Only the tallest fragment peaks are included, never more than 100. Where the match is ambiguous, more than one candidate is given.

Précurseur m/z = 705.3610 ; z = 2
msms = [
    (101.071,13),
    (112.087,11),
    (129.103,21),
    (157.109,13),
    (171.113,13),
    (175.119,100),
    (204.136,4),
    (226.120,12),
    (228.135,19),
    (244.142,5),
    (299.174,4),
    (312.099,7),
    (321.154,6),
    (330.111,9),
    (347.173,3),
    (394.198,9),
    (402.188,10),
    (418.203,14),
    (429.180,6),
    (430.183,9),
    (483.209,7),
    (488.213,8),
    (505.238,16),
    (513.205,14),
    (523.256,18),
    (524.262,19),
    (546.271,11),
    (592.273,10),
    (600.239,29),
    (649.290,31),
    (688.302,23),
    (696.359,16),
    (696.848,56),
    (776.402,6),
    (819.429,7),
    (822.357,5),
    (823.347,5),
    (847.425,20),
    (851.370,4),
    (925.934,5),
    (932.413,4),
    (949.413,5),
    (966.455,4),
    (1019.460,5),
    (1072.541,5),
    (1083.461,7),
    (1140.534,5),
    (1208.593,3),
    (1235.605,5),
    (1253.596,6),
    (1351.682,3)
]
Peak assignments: 101.07 Q immonium; 112.09 R-NH3 immonium; 157.11 y1-H2O; 175.12 y1; 321.15 y2-NH3; 546.27 y4-NH3; 696.36 precursor-H2O 2+; 696.85 precursor-NH3 2+; 776.40 b8; 819.43 a9; 847.43 b9; 966.46 y9; 1072.54 b11; 1140.53 y11; 1235.61 b12; 1253.60 y12
Call: RLSSSSSAAPQYR
Chance of being right: 99%
Close rivals: none
Elemental formula: C58H96N20O21
Calculated monoisotopic mass: 1408.7059 Da
Error: +1.1 ppm
Share of listed intensity explained: 44%
Backbone bonds with an ion: 7 of 12
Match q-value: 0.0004
Taxon: Mus musculus
Observed mass: 1408.707 Da
Residues the ladder does not order: S5-A8, P10-Q11

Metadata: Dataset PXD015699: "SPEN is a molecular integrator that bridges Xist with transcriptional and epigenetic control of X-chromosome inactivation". Organism(s): Mus musculus. Sample conditions: material: nuclear extract; extract: GFP-trap immunoprecipitate. Digestion enzyme: trypsin. Fragment spectra were generated by HCD and measured on Q Exactive HF-X.